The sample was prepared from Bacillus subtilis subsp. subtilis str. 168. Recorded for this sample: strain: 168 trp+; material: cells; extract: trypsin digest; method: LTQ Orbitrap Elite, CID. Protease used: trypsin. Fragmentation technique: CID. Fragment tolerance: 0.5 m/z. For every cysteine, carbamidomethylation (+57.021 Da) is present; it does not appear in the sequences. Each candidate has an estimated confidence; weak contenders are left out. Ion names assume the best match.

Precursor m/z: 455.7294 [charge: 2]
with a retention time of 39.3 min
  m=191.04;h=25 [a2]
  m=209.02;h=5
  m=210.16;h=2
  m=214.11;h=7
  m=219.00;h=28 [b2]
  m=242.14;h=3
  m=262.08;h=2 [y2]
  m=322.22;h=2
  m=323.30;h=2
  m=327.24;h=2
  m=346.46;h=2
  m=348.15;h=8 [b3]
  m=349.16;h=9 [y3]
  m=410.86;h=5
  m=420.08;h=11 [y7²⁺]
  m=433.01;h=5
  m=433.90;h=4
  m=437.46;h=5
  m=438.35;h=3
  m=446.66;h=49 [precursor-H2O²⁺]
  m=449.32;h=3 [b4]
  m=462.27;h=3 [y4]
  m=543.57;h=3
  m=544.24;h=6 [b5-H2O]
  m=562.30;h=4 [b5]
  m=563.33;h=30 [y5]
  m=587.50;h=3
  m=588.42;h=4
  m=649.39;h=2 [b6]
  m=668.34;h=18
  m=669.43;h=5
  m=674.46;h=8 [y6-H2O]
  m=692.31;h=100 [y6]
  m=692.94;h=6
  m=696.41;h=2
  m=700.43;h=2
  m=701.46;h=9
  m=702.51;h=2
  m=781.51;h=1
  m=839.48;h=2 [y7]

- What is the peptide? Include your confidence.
  AFETLSDK
How sure: 0.99